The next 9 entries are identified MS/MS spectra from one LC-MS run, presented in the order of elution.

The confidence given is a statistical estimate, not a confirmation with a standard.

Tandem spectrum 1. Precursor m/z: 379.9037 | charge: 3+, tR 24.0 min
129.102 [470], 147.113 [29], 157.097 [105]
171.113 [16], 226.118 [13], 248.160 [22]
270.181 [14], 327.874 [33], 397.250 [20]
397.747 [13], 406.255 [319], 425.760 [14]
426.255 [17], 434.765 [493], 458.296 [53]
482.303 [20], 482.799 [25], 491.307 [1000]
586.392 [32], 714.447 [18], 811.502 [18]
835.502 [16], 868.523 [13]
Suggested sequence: GVLGPQKPLTK (confidence 0.99)
Formula: C52H92N14O14
Monoisotopic mass: 1136.6917 Da
Neutral mass: 1136.689 Da
Stretches of unproven order: G1-V2, P8-L9
Peak annotations: [(129.10, "a2"), (147.11, "y1"), (157.10, "b2"), (171.11, "int. LG"), (226.12, "int. PQ"), (248.16, "y2"), (270.18, "b3"), (327.87, "y9^3"), (397.25, "y7-H2O^2"), (406.26, "y7^2"), (425.76, "y8-H2O^2"), (426.26, "y8-NH3^2"), (434.77, "y8^2"), (458.30, "y4"), (482.30, "y9-H2O^2"), (482.80, "y9-NH3^2"), (491.31, "y9^2"), (586.39, "y5"), (714.45, "y6"), (811.50, "y7"), (868.52, "y8")]

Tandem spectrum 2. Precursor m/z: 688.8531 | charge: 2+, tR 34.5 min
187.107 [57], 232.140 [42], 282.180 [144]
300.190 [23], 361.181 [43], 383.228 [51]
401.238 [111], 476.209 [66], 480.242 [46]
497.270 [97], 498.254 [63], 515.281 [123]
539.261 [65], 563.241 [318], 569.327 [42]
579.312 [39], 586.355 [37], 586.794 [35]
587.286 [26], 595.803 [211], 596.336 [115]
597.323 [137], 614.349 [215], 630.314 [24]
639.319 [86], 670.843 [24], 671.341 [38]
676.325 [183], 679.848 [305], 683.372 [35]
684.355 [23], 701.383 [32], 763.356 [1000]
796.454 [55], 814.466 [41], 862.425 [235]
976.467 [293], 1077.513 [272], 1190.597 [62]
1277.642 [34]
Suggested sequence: VSLTNVSISDEGR (confidence 0.99)
Formula: C56H97N17O23
Monoisotopic mass: 1375.6943 Da
Neutral mass: 1375.692 Da
Stretches of unproven order: G12-R13
Peak annotations: [(187.11, "b2"), (232.14, "y2"), (282.18, "b3-H2O"), (300.19, "b3"), (361.18, "y3"), (383.23, "b4-H2O"), (401.24, "b4"), (476.21, "y4"), (497.27, "b5-H2O"), (498.25, "b5-NH3"), (515.28, "b5"), (539.26, "y10^2"), (563.24, "y5"), (586.36, "a6"), (586.79, "y11-H2O^2"), (587.29, "y11-NH3^2"), (595.80, "y11^2"), (596.34, "b6-H2O"), (597.32, "b6-NH3"), (614.35, "b6"), (630.31, "y12-H2O^2"), (639.32, "y12^2"), (676.33, "y6"), (679.85, "precursor-H2O^2"), (683.37, "b7-H2O"), (684.36, "b7-NH3"), (701.38, "b7"), (763.36, "y7"), (796.45, "b8-H2O"), (814.47, "b8"), (862.43, "y8"), (976.47, "y9"), (1077.51, "y10"), (1190.60, "y11"), (1277.64, "y12")]

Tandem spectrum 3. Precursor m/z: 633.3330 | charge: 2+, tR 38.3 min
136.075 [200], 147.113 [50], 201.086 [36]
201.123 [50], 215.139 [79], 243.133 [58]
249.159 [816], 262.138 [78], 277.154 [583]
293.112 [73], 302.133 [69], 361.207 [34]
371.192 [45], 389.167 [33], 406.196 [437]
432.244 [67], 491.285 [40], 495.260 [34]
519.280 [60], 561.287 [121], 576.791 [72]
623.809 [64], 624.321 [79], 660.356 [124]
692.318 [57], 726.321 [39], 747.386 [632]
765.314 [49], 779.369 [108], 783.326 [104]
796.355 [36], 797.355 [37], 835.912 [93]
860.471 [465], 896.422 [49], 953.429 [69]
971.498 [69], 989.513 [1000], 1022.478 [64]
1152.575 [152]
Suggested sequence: LYEISVEAVDK (confidence 0.99)
Formula: C57H92N12O20
Monoisotopic mass: 1264.6551 Da
Neutral mass: 1264.651 Da
Stretches of unproven order: none
Peak annotations: [(136.08, "immonium Y"), (147.11, "y1"), (201.09, "int. EA"), (201.12, "int. IS"), (215.14, "int. EI-CO"), (243.13, "int. EI"), (249.16, "a2"), (262.14, "y2"), (277.15, "b2"), (293.11, "int. YE"), (361.21, "y3"), (406.20, "b3"), (432.24, "y4"), (491.29, "a4"), (495.26, "y9^2"), (519.28, "b4"), (561.29, "y5"), (576.79, "y10^2"), (660.36, "y6"), (747.39, "y7"), (860.47, "y8"), (971.50, "y9-H2O"), (989.51, "y9"), (1152.58, "y10")]

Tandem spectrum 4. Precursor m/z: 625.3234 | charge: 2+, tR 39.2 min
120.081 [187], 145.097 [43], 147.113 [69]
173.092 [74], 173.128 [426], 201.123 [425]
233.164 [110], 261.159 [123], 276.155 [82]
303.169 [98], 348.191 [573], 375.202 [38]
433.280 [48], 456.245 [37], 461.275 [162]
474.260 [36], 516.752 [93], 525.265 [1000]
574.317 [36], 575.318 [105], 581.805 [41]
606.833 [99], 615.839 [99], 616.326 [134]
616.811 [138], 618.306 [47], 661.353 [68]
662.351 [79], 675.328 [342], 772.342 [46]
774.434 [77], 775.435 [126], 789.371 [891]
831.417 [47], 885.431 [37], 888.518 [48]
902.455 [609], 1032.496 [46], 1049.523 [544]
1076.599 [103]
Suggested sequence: SLFLNGNDIEK (confidence 0.99)
Formula: C55H88N14O19
Monoisotopic mass: 1248.6350 Da
Neutral mass: 1248.632 Da
Stretches of unproven order: N7-I9
Peak annotations: [(120.08, "immonium F"), (147.11, "y1"), (173.13, "a2"), (201.12, "b2"), (233.16, "int. LF-CO"), (261.16, "int. LF"), (276.16, "y2"), (348.19, "b3"), (375.20, "int. FLN"), (433.28, "a4"), (461.28, "b4"), (516.75, "y9-NH3^2"), (525.27, "y9^2"), (575.32, "b5"), (581.81, "y10^2"), (616.81, "precursor-NH3^2"), (618.31, "y5"), (675.33, "y6"), (772.34, "y7-NH3"), (789.37, "y7"), (885.43, "y8-NH3"), (902.46, "y8"), (1032.50, "y9-NH3"), (1049.52, "y9")]

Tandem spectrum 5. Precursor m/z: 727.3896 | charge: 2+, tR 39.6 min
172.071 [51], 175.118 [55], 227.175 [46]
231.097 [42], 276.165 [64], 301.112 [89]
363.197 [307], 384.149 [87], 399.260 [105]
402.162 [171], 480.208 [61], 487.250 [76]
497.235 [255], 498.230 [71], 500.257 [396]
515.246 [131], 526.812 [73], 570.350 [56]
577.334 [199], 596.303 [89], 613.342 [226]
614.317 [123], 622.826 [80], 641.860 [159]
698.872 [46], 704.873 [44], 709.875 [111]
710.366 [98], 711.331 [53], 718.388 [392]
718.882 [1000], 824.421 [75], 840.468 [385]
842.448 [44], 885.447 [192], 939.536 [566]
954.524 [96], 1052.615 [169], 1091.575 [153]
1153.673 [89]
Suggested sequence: GNETIVNLIHSTR (confidence 0.99)
Formula: C61H104N20O21
Monoisotopic mass: 1452.7685 Da
Neutral mass: 1452.765 Da
Stretches of unproven order: N7-L8
Peak annotations: [(172.07, "b2"), (175.12, "y1"), (227.18, "int. LI"), (231.10, "int. ET"), (276.17, "y2"), (301.11, "b3"), (363.20, "y3"), (384.15, "b4-H2O"), (402.16, "b4"), (487.25, "a5"), (497.24, "b5-H2O"), (500.26, "y4"), (515.25, "b5"), (526.81, "y9^2"), (577.33, "y10^2"), (596.30, "b6-H2O"), (613.34, "y5"), (614.32, "b6"), (641.86, "y11^2"), (698.87, "y12^2"), (711.33, "b7-NH3"), (718.39, "precursor-H2O^2"), (718.88, "precursor-NH3^2"), (824.42, "b8-NH3"), (840.47, "y7"), (939.54, "y8"), (954.52, "b9"), (1052.62, "y9"), (1091.58, "b10"), (1153.67, "y10")]

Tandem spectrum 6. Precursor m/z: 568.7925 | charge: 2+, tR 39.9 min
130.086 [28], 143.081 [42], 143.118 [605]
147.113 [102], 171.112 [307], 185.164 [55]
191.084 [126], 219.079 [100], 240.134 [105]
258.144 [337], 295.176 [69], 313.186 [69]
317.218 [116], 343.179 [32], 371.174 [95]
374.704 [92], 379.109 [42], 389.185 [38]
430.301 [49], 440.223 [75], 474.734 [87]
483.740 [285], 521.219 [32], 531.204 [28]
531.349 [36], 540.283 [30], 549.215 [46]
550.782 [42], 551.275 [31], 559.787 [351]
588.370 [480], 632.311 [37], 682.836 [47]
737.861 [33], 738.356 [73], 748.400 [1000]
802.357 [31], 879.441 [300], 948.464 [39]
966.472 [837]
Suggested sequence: GLSMC(cam)GTLGLK (confidence 0.99)
Formula: C47H85N13O15S2
Monoisotopic mass: 1135.5730 Da
Neutral mass: 1135.570 Da
Stretches of unproven order: G9-L10
Peak annotations: [(130.09, "y1-NH3"), (143.12, "a2"), (147.11, "y1"), (171.11, "b2"), (191.08, "int. SM-CO"), (219.08, "int. SM"), (240.13, "b3-H2O"), (258.14, "b3"), (317.22, "y3"), (371.17, "b4-H2O"), (374.70, "y7^2"), (379.11, "int. SMC(cam)"), (389.19, "b4"), (430.30, "y4"), (440.22, "y8^2"), (474.73, "y9-H2O^2"), (483.74, "y9^2"), (521.22, "a5"), (531.20, "b5-H2O"), (531.35, "y5"), (540.28, "y10^2"), (549.22, "b5"), (559.79, "precursor-H2O^2"), (588.37, "y6"), (748.40, "y7"), (802.36, "b8-H2O"), (879.44, "y8"), (948.46, "y9-H2O"), (966.47, "y9")]

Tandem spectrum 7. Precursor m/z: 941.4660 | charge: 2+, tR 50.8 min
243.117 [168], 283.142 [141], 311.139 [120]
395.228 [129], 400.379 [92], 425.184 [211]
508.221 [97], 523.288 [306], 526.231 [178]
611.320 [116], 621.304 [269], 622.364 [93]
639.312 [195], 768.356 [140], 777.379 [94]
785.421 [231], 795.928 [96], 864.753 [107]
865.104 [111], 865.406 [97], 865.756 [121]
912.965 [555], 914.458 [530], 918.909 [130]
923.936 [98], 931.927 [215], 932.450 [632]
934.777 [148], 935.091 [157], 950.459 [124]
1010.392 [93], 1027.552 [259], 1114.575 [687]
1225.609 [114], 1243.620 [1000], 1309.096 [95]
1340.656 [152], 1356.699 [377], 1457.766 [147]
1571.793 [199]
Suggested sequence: FYNTLESIEYVQTFK (confidence 0.99)
Formula: C89H128N18O27
Monoisotopic mass: 1880.9196 Da
Neutral mass: 1880.917 Da
Stretches of unproven order: F1-Y2, T13-K15
Peak annotations: [(283.14, "a2"), (311.14, "b2"), (395.23, "y3"), (425.18, "b3"), (508.22, "b4-H2O"), (523.29, "y4"), (526.23, "b4"), (611.32, "a5"), (621.30, "b5-H2O"), (622.36, "y5"), (639.31, "b5"), (768.36, "b6"), (785.42, "y6"), (914.46, "y7"), (932.45, "precursor-H2O^2"), (950.46, "b8-H2O"), (1027.55, "y8"), (1114.58, "y9"), (1225.61, "y10-H2O"), (1243.62, "y10"), (1356.70, "y11"), (1457.77, "y12"), (1571.79, "y13")]

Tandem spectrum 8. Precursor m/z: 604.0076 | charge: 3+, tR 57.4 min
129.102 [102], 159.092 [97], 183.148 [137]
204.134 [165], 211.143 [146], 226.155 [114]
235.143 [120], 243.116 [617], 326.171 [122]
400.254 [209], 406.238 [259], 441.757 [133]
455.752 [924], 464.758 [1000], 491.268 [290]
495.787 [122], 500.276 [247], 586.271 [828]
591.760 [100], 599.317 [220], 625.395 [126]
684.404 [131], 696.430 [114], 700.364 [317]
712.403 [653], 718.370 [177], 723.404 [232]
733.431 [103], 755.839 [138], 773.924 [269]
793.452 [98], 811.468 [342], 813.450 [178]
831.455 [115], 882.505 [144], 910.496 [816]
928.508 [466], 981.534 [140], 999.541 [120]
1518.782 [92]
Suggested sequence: WADLLLVAPLDANTLGK (confidence 0.90)
Formula: C84H136N20O24
Monoisotopic mass: 1809.0036 Da
Neutral mass: 1809.001 Da
Stretches of unproven order: W1-L5, D11-L15, G16-K17
Peak annotations: [(129.10, "y1-H2O"), (159.09, "immonium W"), (183.15, "int. PL-CO"), (204.13, "y2"), (211.14, "int. PL"), (326.17, "int. PLD"), (400.25, "y4-H2O"), (455.75, "y9-H2O^2"), (464.76, "y9^2"), (491.27, "y10-H2O^2"), (500.28, "y10^2"), (599.32, "b5"), (684.40, "a6"), (700.36, "y7-H2O"), (712.40, "b6"), (718.37, "y7"), (793.45, "b7-H2O"), (811.47, "b7"), (813.45, "y8-H2O"), (831.46, "y8"), (882.51, "b8"), (910.50, "y9-H2O"), (928.51, "y9"), (981.53, "y10-H2O"), (999.54, "y10")]

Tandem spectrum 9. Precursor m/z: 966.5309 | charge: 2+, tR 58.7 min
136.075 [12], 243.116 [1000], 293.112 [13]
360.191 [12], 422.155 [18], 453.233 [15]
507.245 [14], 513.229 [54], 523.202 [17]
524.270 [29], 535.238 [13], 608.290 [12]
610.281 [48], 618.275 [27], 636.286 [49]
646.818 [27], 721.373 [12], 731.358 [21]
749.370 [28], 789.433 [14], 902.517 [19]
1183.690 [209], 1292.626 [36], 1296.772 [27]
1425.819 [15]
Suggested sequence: ITYEELPAIITIEDAIK (confidence 0.90)
Formula: C89H146N18O29
Monoisotopic mass: 1931.0503 Da
Neutral mass: 1931.047 Da
Stretches of unproven order: I1-E4, P7-I9, T11-K17
Peak annotations: [(136.08, "immonium Y"), (360.19, "b3-H2O"), (422.16, "int. YEE"), (507.25, "b4"), (523.20, "int. TYEE"), (535.24, "int. YEEL"), (608.29, "a5"), (618.28, "b5-H2O"), (636.29, "b5"), (721.37, "a6"), (731.36, "b6-H2O"), (749.37, "b6"), (789.43, "y7"), (902.52, "y8"), (1183.69, "y11"), (1296.77, "y12"), (1425.82, "y13")]

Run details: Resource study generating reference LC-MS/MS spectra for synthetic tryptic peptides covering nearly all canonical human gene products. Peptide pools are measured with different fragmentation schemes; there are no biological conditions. Conditions of this sample: run type: standard. Fragmentation used: HCD. Material: synthetic peptides.